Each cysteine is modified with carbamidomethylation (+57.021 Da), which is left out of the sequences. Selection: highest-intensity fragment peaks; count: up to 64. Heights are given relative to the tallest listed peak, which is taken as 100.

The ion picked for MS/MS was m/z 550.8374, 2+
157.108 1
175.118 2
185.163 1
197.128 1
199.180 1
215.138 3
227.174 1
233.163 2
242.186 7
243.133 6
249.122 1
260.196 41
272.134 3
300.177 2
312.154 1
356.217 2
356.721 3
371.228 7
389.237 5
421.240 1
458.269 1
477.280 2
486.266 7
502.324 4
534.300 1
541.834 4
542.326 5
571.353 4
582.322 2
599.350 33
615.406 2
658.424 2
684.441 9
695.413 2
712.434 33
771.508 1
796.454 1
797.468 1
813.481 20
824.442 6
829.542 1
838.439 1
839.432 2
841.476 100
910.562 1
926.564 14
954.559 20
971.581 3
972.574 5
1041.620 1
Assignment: LSRELELLK [toss-up]
Fragment annotation:
157.108 1 ?
175.118 2 ?
185.163 1 ?
197.128 1 ?
199.180 1 int(LL-CO)
215.138 3 int(EL-CO)
227.174 1 int(LL)
233.163 2 ?
242.186 7 y2-H2O
243.133 6 int(EL)
249.122 1 ?
260.196 41 y2
272.134 3 ?
300.177 2 b5(2+)
312.154 1 ?
356.217 2 int(LEL)
356.721 3 ?
371.228 7 ?
389.237 5 ?
421.240 1 b7(2+)
458.269 1 a4
477.280 2 ?
486.266 7 b4
502.324 4 y4
534.300 1 ?
541.834 4 precursor-H2O(2+)
542.326 5 precursor-NH3(2+)
571.353 4 a5
582.322 2 b5-NH3
599.350 33 b5
615.406 2 y5
658.424 2 ?
684.441 9 ?
695.413 2 ?
712.434 33 ?
771.508 1 ?
796.454 1 ?
797.468 1 ?
813.481 20 a7
824.442 6 b7-NH3
829.542 1 ?
838.439 1 ?
839.432 2 ?
841.476 100 b7
910.562 1 ?
926.564 14 a8
954.559 20 b8
971.581 3 ?
972.574 5 ?
1041.620 1 ?

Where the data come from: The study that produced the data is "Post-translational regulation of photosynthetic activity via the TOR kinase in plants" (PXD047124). Origin (species): Nicotiana benthamiana. Proteolysis was carried out with trypsin. Recorded with HCD fragmentation (instrument: Q Exactive).